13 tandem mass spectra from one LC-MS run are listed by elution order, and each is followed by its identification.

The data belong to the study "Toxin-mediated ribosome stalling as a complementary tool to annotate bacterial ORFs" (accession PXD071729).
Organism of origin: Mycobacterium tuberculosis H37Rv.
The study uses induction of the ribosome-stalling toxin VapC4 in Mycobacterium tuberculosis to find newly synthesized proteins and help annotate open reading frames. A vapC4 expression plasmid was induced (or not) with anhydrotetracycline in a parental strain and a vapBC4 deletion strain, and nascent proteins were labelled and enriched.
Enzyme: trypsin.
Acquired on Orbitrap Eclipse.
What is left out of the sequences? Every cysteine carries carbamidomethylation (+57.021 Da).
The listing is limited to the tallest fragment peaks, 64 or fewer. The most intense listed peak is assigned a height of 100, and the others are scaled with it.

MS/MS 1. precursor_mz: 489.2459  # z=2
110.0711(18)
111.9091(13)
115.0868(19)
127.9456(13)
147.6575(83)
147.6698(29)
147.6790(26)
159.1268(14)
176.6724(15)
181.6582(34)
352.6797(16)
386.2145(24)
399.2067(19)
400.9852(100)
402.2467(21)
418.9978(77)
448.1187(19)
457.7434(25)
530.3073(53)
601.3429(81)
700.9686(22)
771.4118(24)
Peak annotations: 115.0868 -> a2 | 402.2467 -> y3 | 530.3073 -> y5 | 601.3429 -> y6 | 771.4118 -> y8-CH4SO
Peptide: AASM[Oxidation]AGAQVR
Confidence: probable
Modified residues: oxidation on M4 | Calculated monoisotopic mass: 976.4760 Da | Error: +1.3 ppm | Cleavages seen: 3 of 9 | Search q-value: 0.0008

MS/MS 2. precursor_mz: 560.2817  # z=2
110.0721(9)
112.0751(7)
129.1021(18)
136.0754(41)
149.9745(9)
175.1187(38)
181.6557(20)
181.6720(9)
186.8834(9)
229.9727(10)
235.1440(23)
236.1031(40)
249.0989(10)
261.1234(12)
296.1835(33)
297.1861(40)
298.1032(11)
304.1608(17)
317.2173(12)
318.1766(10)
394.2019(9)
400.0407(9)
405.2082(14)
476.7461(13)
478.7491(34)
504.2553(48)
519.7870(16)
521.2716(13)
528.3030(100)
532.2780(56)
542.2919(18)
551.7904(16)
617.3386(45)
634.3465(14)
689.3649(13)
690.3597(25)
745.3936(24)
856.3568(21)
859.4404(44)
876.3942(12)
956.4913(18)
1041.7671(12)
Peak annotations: 136.0754 -> immonium Y | 175.1187 -> y1 | 261.1234 -> b2 | 478.7491 -> y9++ | 504.2553 -> y5 | 617.3386 -> y6 | 745.3936 -> y7 | 859.4404 -> y8 | 956.4913 -> y9
Peptide: YPNQLSGGQR
Confidence: secure
Modified residues: none | Calculated monoisotopic mass: 1118.5469 Da | Error: +1.8 ppm | Cleavages seen: 6 of 9 | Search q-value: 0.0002

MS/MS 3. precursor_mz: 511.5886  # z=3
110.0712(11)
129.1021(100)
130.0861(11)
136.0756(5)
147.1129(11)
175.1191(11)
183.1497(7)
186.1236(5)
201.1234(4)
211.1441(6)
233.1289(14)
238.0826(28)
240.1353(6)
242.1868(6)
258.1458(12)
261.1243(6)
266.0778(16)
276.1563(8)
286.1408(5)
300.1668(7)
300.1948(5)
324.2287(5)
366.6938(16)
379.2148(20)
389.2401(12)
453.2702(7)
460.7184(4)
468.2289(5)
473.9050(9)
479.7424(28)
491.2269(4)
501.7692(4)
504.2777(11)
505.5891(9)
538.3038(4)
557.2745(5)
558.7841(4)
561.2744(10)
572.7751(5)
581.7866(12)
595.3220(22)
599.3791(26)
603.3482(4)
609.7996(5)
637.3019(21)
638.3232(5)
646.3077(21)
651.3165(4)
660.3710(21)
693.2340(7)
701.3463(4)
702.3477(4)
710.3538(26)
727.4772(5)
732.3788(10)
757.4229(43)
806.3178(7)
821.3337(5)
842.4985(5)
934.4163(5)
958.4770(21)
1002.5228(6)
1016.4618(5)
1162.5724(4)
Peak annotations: 110.0712 -> immonium H | 136.0756 -> immonium Y | 175.1191 -> y1 | 240.1353 -> GLS-H2O internal | 258.1458 -> GLS internal | 366.6938 -> y6++ | 460.7184 -> b8-H2O++ | 479.7424 -> y8++ | 505.5891 -> parent-H2O+++ | 538.3038 -> y4 | 557.2745 -> b5-H2O | 561.2744 -> y9++ | 595.3220 -> y5 | 609.7996 -> y10++ | 732.3788 -> y6 | 958.4770 -> y8
Peptide: EGKPYPEHGLSYR
Confidence: secure
Modified residues: none | Calculated monoisotopic mass: 1531.7419 Da | Error: +1.3 ppm | Cleavages seen: 7 of 12 | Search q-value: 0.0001
Likely interfering peptide: LKECCDKPLLEK, 3+, precursor 511.60. Ions: 147.1129 -> y1 | 242.1868 -> b2 | 276.1563 -> y2 | 389.2401 -> y3 | 599.3791 -> y5 | 727.4772 -> y6 | 806.3178 -> b6 | 842.4985 -> y7 | 934.4163 -> b7

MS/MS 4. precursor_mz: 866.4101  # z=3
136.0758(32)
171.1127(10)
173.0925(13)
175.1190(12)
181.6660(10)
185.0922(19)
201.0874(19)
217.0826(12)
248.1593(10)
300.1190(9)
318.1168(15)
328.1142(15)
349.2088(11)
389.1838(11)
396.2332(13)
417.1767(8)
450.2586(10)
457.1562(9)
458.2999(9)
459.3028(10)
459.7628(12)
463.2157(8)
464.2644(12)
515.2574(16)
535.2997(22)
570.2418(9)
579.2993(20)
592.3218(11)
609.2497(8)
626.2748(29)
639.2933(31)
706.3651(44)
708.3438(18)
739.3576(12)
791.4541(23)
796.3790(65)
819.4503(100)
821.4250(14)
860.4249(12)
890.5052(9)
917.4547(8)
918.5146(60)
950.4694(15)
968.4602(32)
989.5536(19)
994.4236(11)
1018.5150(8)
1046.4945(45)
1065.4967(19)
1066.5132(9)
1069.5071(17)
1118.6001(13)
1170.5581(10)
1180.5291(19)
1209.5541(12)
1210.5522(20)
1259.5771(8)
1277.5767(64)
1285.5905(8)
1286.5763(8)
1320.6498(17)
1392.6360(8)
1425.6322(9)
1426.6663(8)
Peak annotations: 171.1127 -> GI internal | 173.0925 -> AE-CO internal | 201.0874 -> AE internal | 217.0826 -> ES internal | 248.1593 -> y2 | 300.1190 -> SDP internal | 328.1142 -> DPD internal | 349.2088 -> y3 | 450.2586 -> y4 | 457.1562 -> PDDE internal | 459.7628 -> b11++ | 464.2644 -> b5 | 535.2997 -> b6 | 570.2418 -> PDDEL internal | 579.2993 -> y5 | 592.3218 -> b7 | 639.2933 -> y11++ | 706.3651 -> b9 | 708.3438 -> y6 | 791.4541 -> a10 | 819.4503 -> b10 | 821.4250 -> y7 | 918.5146 -> b11 | 950.4694 -> y8 | 989.5536 -> b12 | 1065.4967 -> y9 | 1118.6001 -> b13 | 1180.5291 -> y10 | 1259.5771 -> y11-H2O | 1277.5767 -> y11 | 1320.6498 -> b15
Peptide: AALAHAGGGIVAESDPDDELEETTTK
Confidence: secure
Modified residues: none | Calculated monoisotopic mass: 2596.2140 Da | Error: -2.1 ppm | Cleavages seen: 18 of 25 | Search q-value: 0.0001
Likely interfering peptide: AGTERPFTGEYTDTTTAGIYQCR, 3+, precursor 865.73. Ions: 175.1190 -> y1 | 515.2574 -> b5 | 626.2748 -> y4 | 739.3576 -> y5 | 796.3790 -> y6 | 860.4249 -> b8 | 917.4547 -> b9 | 968.4602 -> y8 | 1046.4945 -> b10 | 1069.5071 -> y9 | 1170.5581 -> y10 | 1209.5541 -> b11 | 1285.5905 -> y11 | 1425.6322 -> b13

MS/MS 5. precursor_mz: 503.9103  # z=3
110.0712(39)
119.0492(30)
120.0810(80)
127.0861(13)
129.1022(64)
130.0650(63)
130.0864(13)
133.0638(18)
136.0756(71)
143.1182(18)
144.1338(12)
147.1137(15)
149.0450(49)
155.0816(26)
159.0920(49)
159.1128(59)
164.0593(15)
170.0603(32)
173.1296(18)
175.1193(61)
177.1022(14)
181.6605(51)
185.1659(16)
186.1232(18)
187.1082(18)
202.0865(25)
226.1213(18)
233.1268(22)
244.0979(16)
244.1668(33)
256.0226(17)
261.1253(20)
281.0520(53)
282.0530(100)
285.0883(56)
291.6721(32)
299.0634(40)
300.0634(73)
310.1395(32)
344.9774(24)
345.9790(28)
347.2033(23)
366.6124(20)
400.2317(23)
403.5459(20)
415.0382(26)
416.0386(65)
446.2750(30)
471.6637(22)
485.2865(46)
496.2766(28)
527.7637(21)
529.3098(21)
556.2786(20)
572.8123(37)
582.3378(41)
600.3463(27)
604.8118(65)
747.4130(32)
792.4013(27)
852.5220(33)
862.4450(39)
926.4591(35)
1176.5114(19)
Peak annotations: 120.0810 -> immonium F | 159.0920 -> immonium W | 175.1193 -> y1 | 347.2033 -> y3 | 446.2750 -> y4 | 527.7637 -> y9++ | 529.3098 -> y5-CH4SO | 556.2786 -> y10++ | 572.8123 -> y11-CH4SO++ | 600.3463 -> y6-CH4SO | 604.8118 -> y11++ | 747.4130 -> y7-CH4SO | 862.4450 -> y8-CH4SO
Peptide: WDPGKDFAM[Oxidation]VTAR
Confidence: secure
Modified residues: oxidation on M9 | Calculated monoisotopic mass: 1508.7082 Da | Error: +0.6 ppm | Cleavages seen: 6 of 12 | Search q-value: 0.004

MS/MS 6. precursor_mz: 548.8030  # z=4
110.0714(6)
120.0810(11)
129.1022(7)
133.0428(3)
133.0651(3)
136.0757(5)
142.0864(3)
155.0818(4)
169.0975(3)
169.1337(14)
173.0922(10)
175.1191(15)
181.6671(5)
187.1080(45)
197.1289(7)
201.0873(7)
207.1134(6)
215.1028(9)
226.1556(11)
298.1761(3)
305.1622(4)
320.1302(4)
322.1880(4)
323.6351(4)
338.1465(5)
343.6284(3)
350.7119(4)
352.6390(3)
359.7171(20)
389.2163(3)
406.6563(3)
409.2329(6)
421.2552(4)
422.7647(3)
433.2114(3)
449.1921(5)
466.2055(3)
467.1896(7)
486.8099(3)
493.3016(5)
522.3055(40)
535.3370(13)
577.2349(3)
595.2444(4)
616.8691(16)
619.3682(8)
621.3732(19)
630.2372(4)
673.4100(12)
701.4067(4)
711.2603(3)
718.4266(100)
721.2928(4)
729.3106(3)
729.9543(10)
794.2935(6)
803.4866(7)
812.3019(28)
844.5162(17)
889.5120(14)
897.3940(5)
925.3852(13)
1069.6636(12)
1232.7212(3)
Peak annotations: 110.0714 -> immonium H | 120.0810 -> immonium F | 136.0757 -> immonium Y | 175.1191 -> y1 | 187.1080 -> a2 | 215.1028 -> b2 | 226.1556 -> PK internal | 389.2163 -> YPK internal | 409.2329 -> y3 | 422.7647 -> y7++ | 433.2114 -> GDFL internal | 486.8099 -> y8++ | 535.3370 -> y9++ | 616.8691 -> y10++ | 619.3682 -> y5 | 673.4100 -> y11++ | 729.9543 -> y12++ | 803.4866 -> y13++ | 844.5162 -> y7 | 889.5120 -> y15++ | 1069.6636 -> y9 | 1232.7212 -> y10
Peptide: DVAEGDFLIYPKPKPIPHR
Confidence: secure
Modified residues: none | Calculated monoisotopic mass: 2191.1790 Da | Error: +1.8 ppm | Cleavages seen: 12 of 18 | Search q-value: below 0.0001
Likely interfering peptide: EAHEQCGLPVTVFR, 3+, precursor 548.27. Ions: 201.0873 -> b2 | 322.1880 -> y2 | 338.1465 -> b3 | 421.2552 -> y3 | 467.1896 -> b4 | 522.3055 -> y4 | 595.2444 -> b5 | 621.3732 -> y5 | 718.4266 -> y6 | 812.3019 -> b7 | 925.3852 -> b8

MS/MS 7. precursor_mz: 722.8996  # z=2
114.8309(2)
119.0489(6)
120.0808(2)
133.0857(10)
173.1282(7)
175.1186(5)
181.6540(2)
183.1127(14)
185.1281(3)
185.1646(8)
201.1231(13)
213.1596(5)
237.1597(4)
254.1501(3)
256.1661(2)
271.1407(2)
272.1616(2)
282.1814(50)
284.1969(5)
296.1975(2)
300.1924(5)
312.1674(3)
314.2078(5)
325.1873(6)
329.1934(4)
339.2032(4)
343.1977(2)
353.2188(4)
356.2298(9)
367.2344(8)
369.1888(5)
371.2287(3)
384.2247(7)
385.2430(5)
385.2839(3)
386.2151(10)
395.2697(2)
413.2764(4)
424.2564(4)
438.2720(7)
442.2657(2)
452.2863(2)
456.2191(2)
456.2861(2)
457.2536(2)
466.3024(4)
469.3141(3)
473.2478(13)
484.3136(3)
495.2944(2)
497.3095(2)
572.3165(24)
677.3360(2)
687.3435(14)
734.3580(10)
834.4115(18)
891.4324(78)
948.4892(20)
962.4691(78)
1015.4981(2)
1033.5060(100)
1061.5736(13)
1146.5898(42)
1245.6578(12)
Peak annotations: 175.1186 -> y1 | 271.1407 -> b4 | 356.2298 -> a5 | 369.1888 -> y3-NH3 | 384.2247 -> b5 | 386.2151 -> y3 | 457.2536 -> y4 | 469.3141 -> a6 | 497.3095 -> b6 | 677.3360 -> y6 | 734.3580 -> y7 | 948.4892 -> y9 | 1061.5736 -> y10
Peptide: GGVGLIITGGYAPNR
Confidence: probable
Modified residues: none | Calculated monoisotopic mass: 1443.7834 Da | Error: +0.9 ppm | Cleavages seen: 8 of 14 | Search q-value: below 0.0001
Likely interfering peptide: VTVIAAGFDVSGPGR, 2+, precursor 723.39. Ions: 201.1231 -> b2 | 300.1924 -> b3 | 329.1934 -> y3 | 413.2764 -> b4 | 473.2478 -> y5 | 484.3136 -> b5 | 572.3165 -> y6 | 687.3435 -> y7 | 834.4115 -> y8 | 891.4324 -> y9 | 962.4691 -> y10 | 1033.5060 -> y11 | 1146.5898 -> y12 | 1245.6578 -> y13

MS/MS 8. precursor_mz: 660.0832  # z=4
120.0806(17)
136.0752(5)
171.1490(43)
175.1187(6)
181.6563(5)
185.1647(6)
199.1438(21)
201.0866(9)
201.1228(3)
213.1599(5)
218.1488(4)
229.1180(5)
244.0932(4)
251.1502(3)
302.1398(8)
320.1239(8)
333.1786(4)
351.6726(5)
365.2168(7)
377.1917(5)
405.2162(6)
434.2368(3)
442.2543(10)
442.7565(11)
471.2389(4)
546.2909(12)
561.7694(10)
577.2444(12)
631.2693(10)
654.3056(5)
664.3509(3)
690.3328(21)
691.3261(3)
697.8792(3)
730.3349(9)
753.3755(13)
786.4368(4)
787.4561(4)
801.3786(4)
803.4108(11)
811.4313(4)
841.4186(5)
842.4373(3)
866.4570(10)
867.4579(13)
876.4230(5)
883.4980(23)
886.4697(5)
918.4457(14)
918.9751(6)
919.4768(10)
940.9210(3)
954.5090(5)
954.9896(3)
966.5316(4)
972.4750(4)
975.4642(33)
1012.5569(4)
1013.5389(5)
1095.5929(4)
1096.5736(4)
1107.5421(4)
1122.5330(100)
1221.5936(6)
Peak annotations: 136.0752 -> immonium Y | 201.1228 -> y2-NH3 | 218.1488 -> y2 | 251.1502 -> b2 | 333.1786 -> y3 | 471.2389 -> b4 | 546.2909 -> y6 | 631.2693 -> b5 | 730.3349 -> b6 | 801.3786 -> b7 | 811.4313 -> y16++ | 876.4230 -> b17++ | 918.9751 -> y19++ | 919.4768 -> y19++ isotope | 954.5090 -> y20++
Peptide: IHGYCVAGGTDIALHADQVIAAADAK
Confidence: probable
Modified residues: only the fixed ones | Calculated monoisotopic mass: 2636.3017 Da | Error: +0.8 ppm | Cleavages seen: 10 of 25 | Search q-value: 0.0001
Likely interfering peptide: VVFGDILDEEGK, 2+, precursor 660.84. Ions: 199.1438 -> b2 | 690.3328 -> y6 | 918.4457 -> y8 | 975.4642 -> y9 | 1122.5330 -> y10

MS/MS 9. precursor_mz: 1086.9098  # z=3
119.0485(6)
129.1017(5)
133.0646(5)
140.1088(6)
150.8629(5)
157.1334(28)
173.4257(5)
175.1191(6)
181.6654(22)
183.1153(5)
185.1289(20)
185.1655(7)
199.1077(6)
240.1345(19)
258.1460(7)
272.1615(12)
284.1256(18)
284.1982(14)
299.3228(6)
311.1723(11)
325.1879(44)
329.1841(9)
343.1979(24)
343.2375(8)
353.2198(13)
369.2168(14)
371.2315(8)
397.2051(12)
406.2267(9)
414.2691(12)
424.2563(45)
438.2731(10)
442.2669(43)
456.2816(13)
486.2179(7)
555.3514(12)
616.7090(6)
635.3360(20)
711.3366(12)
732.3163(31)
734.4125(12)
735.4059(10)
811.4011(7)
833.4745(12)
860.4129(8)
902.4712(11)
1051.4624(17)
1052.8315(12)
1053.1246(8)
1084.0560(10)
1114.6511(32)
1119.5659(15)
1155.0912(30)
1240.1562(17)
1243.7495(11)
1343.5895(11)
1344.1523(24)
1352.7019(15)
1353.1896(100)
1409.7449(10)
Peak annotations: 129.1017 -> y1-H2O | 157.1334 -> a2 | 185.1289 -> b2 | 240.1345 -> VSA-H2O internal | 258.1460 -> VSA internal | 272.1615 -> SAL internal | 284.1256 -> PEG internal | 284.1982 -> b3 | 311.1723 -> VTQ-H2O internal | 329.1841 -> VTQ internal | 343.2375 -> a4 | 353.2198 -> b4-H2O | 369.2168 -> SALP internal | 371.2315 -> b4 | 406.2267 -> y4 | 414.2691 -> a5 | 424.2563 -> b5-H2O | 442.2669 -> b5 | 555.3514 -> b6 | 635.3360 -> y6 | 734.4125 -> y7 | 735.4059 -> y14-NH3++ | 833.4745 -> y8 | 1114.6511 -> y11 | 1352.7019 -> y27++
Peptide: AIVSALPEGIAAGDYTTAAEDKPALVVTQSTAK
Confidence: probable
Modified residues: none | Calculated monoisotopic mass: 3257.7031 Da | Error: +1.4 ppm | Cleavages seen: 10 of 32 | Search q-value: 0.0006

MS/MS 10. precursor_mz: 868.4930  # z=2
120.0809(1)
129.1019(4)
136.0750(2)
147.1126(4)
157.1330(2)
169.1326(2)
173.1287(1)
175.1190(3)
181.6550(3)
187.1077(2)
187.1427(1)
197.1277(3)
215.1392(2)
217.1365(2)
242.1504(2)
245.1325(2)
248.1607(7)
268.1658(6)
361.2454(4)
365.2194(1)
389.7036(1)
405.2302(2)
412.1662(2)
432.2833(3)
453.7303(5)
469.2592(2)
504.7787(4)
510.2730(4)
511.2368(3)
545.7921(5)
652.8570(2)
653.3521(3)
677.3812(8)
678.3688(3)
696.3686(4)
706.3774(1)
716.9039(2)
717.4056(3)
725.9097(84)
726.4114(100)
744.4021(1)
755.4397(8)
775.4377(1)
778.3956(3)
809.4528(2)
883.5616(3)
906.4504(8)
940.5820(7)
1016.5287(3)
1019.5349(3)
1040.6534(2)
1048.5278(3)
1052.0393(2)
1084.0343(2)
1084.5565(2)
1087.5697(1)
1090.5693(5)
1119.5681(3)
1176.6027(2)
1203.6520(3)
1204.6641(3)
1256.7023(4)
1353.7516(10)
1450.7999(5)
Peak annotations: 129.1019 -> y1-H2O | 147.1126 -> y1 | 169.1326 -> VP-CO internal | 187.1077 -> b2 | 187.1427 -> LT-CO internal | 197.1277 -> VP internal | 215.1392 -> LT internal | 242.1504 -> LQ internal | 248.1607 -> y2 | 268.1658 -> b3-H2O | 361.2454 -> y3 | 365.2194 -> b4-H2O | 412.1662 -> PPGC internal | 432.2833 -> y4 | 511.2368 -> PPGCV internal | 677.3812 -> y13++ | 716.9039 -> y14-H2O++ | 717.4056 -> y14-H2O++ isotope | 725.9097 -> y14++ | 726.4114 -> y14++ isotope | 775.4377 -> y15++ | 778.3956 -> b8-H2O | 883.5616 -> y8 | 940.5820 -> y9 | 1256.7023 -> y12 | 1353.7516 -> y13 | 1450.7999 -> y14
Peptide: VSVPPGCVGPLQIALTK
Confidence: secure
Modified residues: only the fixed ones | Calculated monoisotopic mass: 1734.9702 Da | Error: +0.7 ppm | Cleavages seen: 10 of 16 | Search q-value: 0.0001

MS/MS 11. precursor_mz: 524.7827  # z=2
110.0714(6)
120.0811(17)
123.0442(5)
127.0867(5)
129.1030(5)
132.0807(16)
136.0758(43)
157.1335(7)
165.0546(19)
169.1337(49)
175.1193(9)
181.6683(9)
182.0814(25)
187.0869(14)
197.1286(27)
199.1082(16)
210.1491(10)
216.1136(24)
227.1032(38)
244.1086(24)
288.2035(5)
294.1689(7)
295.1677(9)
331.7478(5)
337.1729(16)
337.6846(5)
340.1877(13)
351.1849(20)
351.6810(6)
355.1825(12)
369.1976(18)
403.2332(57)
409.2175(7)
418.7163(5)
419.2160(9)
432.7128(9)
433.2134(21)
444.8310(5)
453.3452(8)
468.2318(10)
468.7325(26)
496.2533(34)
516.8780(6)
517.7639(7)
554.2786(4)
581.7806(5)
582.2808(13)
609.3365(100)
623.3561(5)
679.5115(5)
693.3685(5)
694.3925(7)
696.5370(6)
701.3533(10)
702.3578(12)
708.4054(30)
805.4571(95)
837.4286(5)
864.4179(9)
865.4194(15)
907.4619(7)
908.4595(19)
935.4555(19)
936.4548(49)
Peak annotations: 120.0811 -> immonium F | 175.1193 -> y1 | 216.1136 -> a2 | 244.1086 -> b2 | 403.2332 -> y7++ | 409.2175 -> y3 | 496.2533 -> y4 | 609.3365 -> y5 | 708.4054 -> y6 | 805.4571 -> y7
Peptide: GWPVLSFSR
Confidence: probable
Modified residues: none | Calculated monoisotopic mass: 1047.5502 Da | Error: +0.7 ppm | Cleavages seen: 6 of 8

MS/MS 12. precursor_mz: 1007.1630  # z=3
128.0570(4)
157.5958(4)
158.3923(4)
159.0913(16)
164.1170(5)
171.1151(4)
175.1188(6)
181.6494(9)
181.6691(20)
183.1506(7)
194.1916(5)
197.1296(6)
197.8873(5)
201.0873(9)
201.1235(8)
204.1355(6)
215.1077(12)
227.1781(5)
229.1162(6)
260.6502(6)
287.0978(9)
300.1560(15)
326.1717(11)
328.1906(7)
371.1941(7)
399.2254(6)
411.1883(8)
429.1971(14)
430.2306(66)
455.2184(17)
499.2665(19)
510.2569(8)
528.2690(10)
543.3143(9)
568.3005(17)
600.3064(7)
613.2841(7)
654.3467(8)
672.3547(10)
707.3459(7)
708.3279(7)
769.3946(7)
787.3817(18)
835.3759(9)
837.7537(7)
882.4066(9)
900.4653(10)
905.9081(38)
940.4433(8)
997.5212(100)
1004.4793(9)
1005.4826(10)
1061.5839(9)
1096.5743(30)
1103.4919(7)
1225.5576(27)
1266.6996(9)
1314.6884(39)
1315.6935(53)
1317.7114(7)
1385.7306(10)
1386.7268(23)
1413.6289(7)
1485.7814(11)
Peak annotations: 159.0913 -> immonium W | 171.1151 -> GL internal | 197.1296 -> VP internal | 201.0873 -> AE internal | 204.1355 -> y2 | 287.0978 -> DNG internal | 300.1560 -> b3 | 326.1717 -> PLD internal | 371.1941 -> b4 | 430.2306 -> y4 | 499.2665 -> y9++ | 543.3143 -> y5 | 568.3005 -> PLDEL internal | 613.2841 -> b11++ | 654.3467 -> y6-H2O | 672.3547 -> y6 | 708.3279 -> b7 | 787.3817 -> y7 | 900.4653 -> y8 | 905.9081 -> b16++ | 997.5212 -> y9 | 1096.5743 -> y10 | 1225.5576 -> b11 | 1266.6996 -> y12
Peptide: ADLAAEHPYQEWLDNGLVPLDELPEGK
Confidence: secure
Modified residues: none | Calculated monoisotopic mass: 3018.4611 Da | Error: +2.0 ppm | Cleavages seen: 14 of 26 | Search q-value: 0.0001

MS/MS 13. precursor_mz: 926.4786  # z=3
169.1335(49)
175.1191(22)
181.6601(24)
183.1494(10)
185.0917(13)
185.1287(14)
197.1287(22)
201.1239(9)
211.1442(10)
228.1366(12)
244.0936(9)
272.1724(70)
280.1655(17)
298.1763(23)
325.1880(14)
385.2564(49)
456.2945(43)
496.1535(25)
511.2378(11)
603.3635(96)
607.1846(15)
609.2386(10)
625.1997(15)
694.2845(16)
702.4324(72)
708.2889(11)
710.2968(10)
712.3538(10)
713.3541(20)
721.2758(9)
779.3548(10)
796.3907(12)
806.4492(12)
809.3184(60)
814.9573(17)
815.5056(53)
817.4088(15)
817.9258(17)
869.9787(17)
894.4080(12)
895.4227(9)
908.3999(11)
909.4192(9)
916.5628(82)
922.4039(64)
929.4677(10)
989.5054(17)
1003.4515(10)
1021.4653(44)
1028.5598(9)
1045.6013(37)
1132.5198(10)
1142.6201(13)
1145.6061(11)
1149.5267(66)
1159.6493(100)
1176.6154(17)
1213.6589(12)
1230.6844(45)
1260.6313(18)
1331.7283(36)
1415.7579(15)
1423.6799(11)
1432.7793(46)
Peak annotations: 169.1335 -> PV-CO internal | 175.1191 -> y1 | 183.1494 -> LP-CO internal | 185.1287 -> b2 | 197.1287 -> PV internal | 201.1239 -> VT internal | 211.1442 -> LP internal | 228.1366 -> VQ internal | 244.0936 -> NE internal | 272.1724 -> y2 | 280.1655 -> PVT-H2O internal | 298.1763 -> PVT internal | 325.1880 -> VQP internal | 385.2564 -> y3 | 456.2945 -> y4 | 496.1535 -> CGYD internal | 603.3635 -> y5 | 694.2845 -> b6 | 702.4324 -> y6 | 806.4492 -> y15-NH3++ | 809.3184 -> b7 | 814.9573 -> y15++ | 815.5056 -> y7 | 869.9787 -> y16-H2O++ | 894.4080 -> a8 | 916.5628 -> y8 | 922.4039 -> b8 | 1003.4515 -> b9-H2O | 1021.4653 -> b9 | 1045.6013 -> y9 | 1142.6201 -> y10-NH3 | 1149.5267 -> b10 | 1159.6493 -> y10 | 1213.6589 -> y11-NH3 | 1230.6844 -> y11 | 1331.7283 -> y12 | 1415.7579 -> y13-NH3 | 1432.7793 -> y13
Peptide: LAECGYDIVQPVTTANETLVFALPR
Confidence: secure
Modified residues: only the fixed ones | Calculated monoisotopic mass: 2776.4106 Da | Error: +1.2 ppm | Cleavages seen: 19 of 24 | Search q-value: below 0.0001